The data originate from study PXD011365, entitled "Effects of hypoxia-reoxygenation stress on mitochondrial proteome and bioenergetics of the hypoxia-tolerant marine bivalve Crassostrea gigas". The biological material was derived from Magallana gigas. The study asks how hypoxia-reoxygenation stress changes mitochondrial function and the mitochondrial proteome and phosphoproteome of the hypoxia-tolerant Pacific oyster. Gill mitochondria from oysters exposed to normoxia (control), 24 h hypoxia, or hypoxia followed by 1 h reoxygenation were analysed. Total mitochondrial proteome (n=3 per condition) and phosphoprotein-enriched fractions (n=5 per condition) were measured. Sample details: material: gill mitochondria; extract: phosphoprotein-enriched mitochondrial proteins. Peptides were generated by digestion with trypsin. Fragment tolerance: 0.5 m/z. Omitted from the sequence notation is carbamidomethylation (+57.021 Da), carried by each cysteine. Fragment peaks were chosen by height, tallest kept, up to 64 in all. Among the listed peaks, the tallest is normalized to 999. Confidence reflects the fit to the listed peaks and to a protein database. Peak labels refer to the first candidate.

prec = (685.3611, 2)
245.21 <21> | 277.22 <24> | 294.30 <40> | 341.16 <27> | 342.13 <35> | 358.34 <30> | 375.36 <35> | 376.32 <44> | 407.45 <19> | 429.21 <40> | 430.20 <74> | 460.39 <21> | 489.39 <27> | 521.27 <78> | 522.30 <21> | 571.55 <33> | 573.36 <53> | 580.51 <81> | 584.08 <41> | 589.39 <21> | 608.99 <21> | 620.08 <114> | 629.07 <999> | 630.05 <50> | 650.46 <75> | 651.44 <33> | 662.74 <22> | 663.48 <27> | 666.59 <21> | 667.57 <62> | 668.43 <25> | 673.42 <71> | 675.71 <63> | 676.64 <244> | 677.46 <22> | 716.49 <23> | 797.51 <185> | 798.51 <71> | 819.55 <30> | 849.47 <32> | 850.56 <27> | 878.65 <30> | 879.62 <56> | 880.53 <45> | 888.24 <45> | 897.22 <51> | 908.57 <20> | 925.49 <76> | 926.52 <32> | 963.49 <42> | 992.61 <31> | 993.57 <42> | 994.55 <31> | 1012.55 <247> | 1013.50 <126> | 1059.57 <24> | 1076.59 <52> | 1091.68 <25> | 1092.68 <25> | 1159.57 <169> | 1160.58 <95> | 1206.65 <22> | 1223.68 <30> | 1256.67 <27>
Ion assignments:
  629.07 y10^2
  1012.55 y8
  676.64 parent-H2O^2
  797.51 y6
  1159.57 y9
  1013.50 y8+i
  620.08 y10-H2O^2
  1160.58 y9+i
  580.51 y9^2
  521.27 y4
  925.49 y7
  650.46 y5
  798.51 y6+i
  573.36 b5
  1076.59 b9
  963.49 b8
  294.30 y2
  651.44 y5+i
  926.52 y7+i
  849.47 b7
  358.34 b3
  1223.68 b10
  1256.67 y10
  1059.57 b9-NH3
  277.22 y2-NH3
  1206.65 b10-NH3
  522.30 y4+i
  908.57 y7-NH3
  407.45 y3
Best candidate: LPFSQFENLFK
Probability: 0.99
Not ruled out: none found
Chemical formula: C67H96N14O17 | Share of listed intensity explained: 71% | Bond coverage: 10 of 10 | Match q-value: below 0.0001 | Observed mass: 1368.708 Da